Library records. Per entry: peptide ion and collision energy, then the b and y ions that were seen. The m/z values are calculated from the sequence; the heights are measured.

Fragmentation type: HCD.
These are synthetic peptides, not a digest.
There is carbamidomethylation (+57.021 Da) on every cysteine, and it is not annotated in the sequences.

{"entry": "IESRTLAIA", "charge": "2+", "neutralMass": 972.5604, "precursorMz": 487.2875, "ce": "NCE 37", "mz": [203.139,243.134,294.161,350.703,486.267,587.315,700.399,731.441,771.436,860.484,884.520], "intensity": [10,5,1,2,4,9,19,20,100,17,5], "annotation": ["y2","b2","b5^2","b6^2","b4","b5","b6","y7","b7","y8","b8"]}

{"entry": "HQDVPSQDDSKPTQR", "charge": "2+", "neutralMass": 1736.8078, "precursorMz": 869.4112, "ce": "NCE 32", "mz": [175.119,266.125,381.152,480.220,501.278,629.805,679.339,716.405,792.363,831.432,907.390,946.459,1022.417,1161.549,1237.544,1258.602,1357.671,1472.698], "intensity": [7,23,33,63,21,15,7,25,9,15,7,8,7,7,7,100,16,33], "annotation": ["y1","b2","b3","b4","y4","y11^2","y12^2","y6","b7","y7","b8","y8","b9","y10","b11","y11","y12","y13"]}

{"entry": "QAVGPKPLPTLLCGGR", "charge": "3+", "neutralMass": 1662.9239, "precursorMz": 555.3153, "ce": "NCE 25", "mz": [200.103,225.100,281.642,289.162,299.171,338.184,396.242,437.234,449.193,495.293,551.835,562.277,654.876,675.361,683.387,732.921,768.440,776.408,791.477,873.461,989.578,1083.598,1102.662], "intensity": [21,7,14,25,14,14,7,71,100,11,14,100,11,43,43,82,11,29,14,46,11,18,11], "annotation": ["b2","y4^2","y5^2","y3","b3","y6^2","b8^2","y8^2","y4","b10^2","b11^2","y5","y12^2","y6","y13^2","y14^2","y15^2","y7","b8","y8","b10","y10","b11"]}